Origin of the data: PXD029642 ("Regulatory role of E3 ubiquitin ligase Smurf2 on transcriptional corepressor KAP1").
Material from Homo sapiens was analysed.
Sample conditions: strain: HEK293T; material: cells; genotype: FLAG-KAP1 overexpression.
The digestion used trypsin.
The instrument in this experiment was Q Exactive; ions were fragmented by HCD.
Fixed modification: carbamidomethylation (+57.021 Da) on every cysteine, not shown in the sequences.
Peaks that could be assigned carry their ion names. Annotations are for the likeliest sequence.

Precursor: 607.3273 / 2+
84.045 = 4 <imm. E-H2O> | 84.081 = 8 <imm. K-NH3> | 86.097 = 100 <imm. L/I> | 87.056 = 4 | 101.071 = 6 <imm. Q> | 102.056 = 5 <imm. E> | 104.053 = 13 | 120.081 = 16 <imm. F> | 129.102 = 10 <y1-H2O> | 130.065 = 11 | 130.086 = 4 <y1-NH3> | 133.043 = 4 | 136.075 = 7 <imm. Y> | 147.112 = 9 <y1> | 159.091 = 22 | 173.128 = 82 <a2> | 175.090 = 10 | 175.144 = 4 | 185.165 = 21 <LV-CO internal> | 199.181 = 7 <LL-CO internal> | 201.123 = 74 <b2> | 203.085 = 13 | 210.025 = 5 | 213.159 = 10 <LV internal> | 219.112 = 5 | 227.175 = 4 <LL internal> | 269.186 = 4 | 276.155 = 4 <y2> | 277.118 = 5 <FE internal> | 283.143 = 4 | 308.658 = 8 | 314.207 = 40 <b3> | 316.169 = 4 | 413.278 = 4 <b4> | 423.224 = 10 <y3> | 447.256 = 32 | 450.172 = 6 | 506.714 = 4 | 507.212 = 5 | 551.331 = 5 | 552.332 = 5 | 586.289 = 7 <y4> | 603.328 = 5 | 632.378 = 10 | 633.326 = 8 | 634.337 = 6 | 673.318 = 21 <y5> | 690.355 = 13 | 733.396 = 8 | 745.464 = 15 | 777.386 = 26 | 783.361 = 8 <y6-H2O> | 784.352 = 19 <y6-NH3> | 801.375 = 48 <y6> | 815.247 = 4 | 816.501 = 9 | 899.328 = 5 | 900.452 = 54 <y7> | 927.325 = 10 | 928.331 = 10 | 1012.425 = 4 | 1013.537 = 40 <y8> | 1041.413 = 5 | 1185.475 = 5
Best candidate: SLLVQSYFEK
Confidence: very strong
Other contenders: none close
Formula: C57H88N12O17
Backbone bonds with an ion: 8 of 9
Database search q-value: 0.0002
Organism: Homo sapiens
Precursor neutral mass: 1212.640 Da
Order not shown by the fragments: S1-L2